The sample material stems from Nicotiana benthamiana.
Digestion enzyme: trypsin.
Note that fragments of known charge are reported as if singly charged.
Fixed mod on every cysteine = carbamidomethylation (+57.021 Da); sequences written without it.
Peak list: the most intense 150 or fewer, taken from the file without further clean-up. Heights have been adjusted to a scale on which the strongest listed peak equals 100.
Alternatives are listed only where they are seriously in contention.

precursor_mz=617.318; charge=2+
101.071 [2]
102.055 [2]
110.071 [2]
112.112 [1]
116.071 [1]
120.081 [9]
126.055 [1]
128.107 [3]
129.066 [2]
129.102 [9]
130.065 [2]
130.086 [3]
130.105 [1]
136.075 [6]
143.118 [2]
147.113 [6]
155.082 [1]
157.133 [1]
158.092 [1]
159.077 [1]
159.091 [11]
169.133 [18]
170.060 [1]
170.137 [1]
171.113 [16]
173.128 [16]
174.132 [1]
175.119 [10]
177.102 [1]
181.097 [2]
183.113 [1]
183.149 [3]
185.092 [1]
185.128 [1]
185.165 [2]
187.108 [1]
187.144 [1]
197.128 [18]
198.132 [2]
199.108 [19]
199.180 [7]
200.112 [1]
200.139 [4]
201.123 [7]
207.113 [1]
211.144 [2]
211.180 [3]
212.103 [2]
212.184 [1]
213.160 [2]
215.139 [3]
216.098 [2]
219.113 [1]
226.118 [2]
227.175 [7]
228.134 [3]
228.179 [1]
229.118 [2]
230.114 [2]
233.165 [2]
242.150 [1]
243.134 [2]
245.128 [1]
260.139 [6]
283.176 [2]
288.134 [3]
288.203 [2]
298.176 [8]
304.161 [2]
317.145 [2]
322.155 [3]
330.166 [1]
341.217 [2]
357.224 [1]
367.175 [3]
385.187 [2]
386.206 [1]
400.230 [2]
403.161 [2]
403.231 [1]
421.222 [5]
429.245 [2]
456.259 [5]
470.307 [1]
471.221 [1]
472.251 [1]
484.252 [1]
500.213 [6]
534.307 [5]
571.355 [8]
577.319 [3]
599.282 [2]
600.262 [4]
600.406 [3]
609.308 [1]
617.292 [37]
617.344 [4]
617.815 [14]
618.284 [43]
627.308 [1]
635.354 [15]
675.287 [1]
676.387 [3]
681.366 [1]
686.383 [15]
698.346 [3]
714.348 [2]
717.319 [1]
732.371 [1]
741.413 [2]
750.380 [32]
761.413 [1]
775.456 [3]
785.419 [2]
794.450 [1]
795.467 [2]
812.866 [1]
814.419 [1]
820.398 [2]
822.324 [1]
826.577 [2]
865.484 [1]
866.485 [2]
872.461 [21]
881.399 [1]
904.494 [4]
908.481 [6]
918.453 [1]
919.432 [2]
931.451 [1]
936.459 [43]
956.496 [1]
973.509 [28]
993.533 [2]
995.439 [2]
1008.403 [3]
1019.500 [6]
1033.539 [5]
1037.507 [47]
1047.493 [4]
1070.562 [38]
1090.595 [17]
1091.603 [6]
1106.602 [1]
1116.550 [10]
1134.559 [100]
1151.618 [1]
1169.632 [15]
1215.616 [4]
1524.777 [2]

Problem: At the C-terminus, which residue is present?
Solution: Arginine, R.

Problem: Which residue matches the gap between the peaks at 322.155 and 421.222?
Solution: The difference is 99.067, which corresponds to valine (V), residue mass 99.068.

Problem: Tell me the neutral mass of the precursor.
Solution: Taking the proton mass 1.00728 off the m/z and then multiplying by 2 gives 1232.621 Da.

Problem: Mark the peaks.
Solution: 158.092 -> y1-NH3 | 159.091 -> Imm-W | 169.133 -> a2 | 170.137 -> a2 M+1 | 171.113 -> PT-CO internal | 175.119 -> y1 | 181.097 -> PT-H2O internal | 185.165 -> LV-CO internal | 187.144 -> TL-CO internal | 197.128 -> b2 | 198.132 -> b2 M+1 | 199.108 -> PT internal | 200.112 -> PT internal M+1 | 213.160 -> LV internal | 215.139 -> TL internal | 260.139 -> TW-CO internal | 288.134 -> TW internal | 298.176 -> b3 | 322.155 -> y2 | 330.166 -> DTL internal | 357.224 -> y3-CH4SO | 367.175 -> PTW-H2O internal | 385.187 -> PTW internal | 403.161 -> TWD internal | 421.222 -> y3 | 456.259 -> a4 | 470.307 -> y4-CH4SO | 484.252 -> b4 | 500.213 -> PTWD internal | 534.307 -> y4 | 571.355 -> y5-CH4SO | 599.282 -> b5 | 635.354 -> y5 | 686.383 -> y6-CH4SO | 714.348 -> PTWDTL internal | 732.371 -> y6-H2O | 750.380 -> y6 | 872.461 -> y7-CH4SO | 918.453 -> y7-H2O | 919.432 -> y7-NH3 | 936.459 -> y7 | 973.509 -> y8-CH4SO | 1019.500 -> y8-H2O | 1037.507 -> y8 | 1070.562 -> y9-CH4SO | 1116.550 -> y9-H2O | 1134.559 -> y9

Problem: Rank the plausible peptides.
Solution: VPTWDTLVM(+15.99)R [near certain]

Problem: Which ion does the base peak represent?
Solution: The ion at m/z 1134.559 is y9, corresponding to the last 9 residues (PTWDTLVMR), charge 1+.